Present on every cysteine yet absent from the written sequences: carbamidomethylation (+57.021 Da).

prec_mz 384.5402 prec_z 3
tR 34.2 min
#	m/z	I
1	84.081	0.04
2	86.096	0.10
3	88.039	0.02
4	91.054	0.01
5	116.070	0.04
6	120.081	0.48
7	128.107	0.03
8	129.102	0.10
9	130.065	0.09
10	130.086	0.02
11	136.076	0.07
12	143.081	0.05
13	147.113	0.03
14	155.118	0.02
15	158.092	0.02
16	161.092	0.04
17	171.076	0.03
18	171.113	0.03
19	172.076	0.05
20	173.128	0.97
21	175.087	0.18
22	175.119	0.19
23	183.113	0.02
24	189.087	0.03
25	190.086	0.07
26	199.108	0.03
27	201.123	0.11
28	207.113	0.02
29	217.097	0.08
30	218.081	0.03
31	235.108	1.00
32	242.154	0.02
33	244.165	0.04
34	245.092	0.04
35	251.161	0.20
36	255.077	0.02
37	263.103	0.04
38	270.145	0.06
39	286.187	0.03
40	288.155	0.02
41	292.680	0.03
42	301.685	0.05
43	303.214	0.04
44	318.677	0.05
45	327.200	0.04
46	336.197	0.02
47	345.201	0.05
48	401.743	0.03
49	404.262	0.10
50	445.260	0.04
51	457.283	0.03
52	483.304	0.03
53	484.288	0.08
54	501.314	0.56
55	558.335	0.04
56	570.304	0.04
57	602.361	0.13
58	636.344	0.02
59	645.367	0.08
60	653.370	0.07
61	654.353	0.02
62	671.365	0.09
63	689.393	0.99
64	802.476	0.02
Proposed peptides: {"DFSISTPTKR": "confident, 99%"}
Calculated mass: 1150.5982 Da
Error: +0.5 ppm
Share of listed intensity explained: 81%
Cleavages seen: 8 of 9
From protein: Uncharacterized protein (KIW84_074098, A0A9D4VSV0)
Protein positions: 1297-1306
Species: Pisum sativum
Precursor neutral mass: 1150.599 Da
Residues whose order the peaks leave open: D1-F2
Ions assigned: 175.119: y1 | 303.214: y2 | 404.262: y3 | 501.314: y4 | 251.161: y4++ | 602.361: y5 | 301.685: y5++ | 689.393: y6 | 345.201: y6++ | 802.476: y7 | 401.743: y7++ | 445.260: y8++ | 263.103: b2 | 158.092: y1-NH3 | 286.187: y2-NH3 | 483.304: y4-H2O | 484.288: y4-NH3 | 242.154: y4-H2O++ | 292.680: y5-H2O++ | 336.197: y6-H2O++ | 245.092: b2-H2O | 88.039: a1 | 235.108: a2 | 161.092: internal ST-CO | 171.076: internal ST-H2O | 171.113: internal TP-CO | 173.128: internal SI-CO | 183.113: internal SI-H2O | 189.087: internal ST | 199.108: internal TP | 201.123: internal SI | 270.145: internal SIS-H2O | 288.155: internal SIS | 327.200: internal PTK | 84.081: imm(K-NH3) | 86.096: imm(L/I) | 120.081: imm(F)

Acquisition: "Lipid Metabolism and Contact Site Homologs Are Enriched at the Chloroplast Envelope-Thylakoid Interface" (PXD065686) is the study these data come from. Organism(s): Lathyrus oleraceus. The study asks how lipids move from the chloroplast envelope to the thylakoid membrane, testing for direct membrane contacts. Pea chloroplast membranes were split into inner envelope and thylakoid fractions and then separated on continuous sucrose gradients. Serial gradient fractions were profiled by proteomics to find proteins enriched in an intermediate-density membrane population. Sample conditions: material: chloroplast membrane fraction; extract: sucrose gradient membrane fraction, in-gel tryptic digest. Digestion of the proteins employed trypsin. What were the spectra measured on? Orbitrap Eclipse.